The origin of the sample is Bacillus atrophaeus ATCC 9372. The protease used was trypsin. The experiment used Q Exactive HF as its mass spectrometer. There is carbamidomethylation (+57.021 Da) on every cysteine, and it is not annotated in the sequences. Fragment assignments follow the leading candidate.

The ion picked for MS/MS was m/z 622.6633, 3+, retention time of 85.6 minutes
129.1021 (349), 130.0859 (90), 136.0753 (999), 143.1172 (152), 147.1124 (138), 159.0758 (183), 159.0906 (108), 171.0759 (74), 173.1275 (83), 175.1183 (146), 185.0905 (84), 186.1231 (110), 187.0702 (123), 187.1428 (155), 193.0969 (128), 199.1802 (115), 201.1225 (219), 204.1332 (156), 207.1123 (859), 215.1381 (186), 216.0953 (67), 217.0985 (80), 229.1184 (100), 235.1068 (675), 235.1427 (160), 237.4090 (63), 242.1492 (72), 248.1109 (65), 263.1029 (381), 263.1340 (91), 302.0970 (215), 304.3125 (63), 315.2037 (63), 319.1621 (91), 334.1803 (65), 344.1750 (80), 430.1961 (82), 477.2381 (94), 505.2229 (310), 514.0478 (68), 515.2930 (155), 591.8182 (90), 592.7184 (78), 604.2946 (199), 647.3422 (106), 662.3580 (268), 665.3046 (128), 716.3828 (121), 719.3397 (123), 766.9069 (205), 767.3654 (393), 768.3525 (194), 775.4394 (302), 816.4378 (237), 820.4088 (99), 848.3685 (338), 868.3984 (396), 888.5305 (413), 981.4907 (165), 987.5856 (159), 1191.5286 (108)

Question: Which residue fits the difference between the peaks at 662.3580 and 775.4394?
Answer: Measured gap 113.0814 versus residue mass 113.0841: a match to leucine or isoleucine (L/I).

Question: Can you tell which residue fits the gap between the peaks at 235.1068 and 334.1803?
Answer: Between the peaks lies a gap of 99.0735, matching valine (V), for which the residue mass is 99.0684.

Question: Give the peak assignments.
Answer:
147.1124  y1 +K
515.2930  y4 +RPD
662.3580  y5 +F
775.4394  y6 +L
888.5305  y7 +L
987.5856  y8 +V
716.3828  y12^2
766.9069  y13^2 +T
816.4378  y14^2 +V
235.1068  b2 +AY
334.1803  b3 +V
129.1021  y1-H2O
130.0859  y1-NH3
217.0985  b2-H2O
207.1123  a2
173.1275  int. VT-CO
201.1225  int. VT
216.0953  int. TN
136.0753  imm Y

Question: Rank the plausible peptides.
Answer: AYVTNSDQVLLFRPDK
Probability: 0.99
Next best: none in contention

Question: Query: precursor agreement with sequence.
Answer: By calculation the m/z is 622.6634, which means an error of -0.1 ppm.

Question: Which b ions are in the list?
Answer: b2 and b3.

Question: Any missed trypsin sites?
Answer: There are none.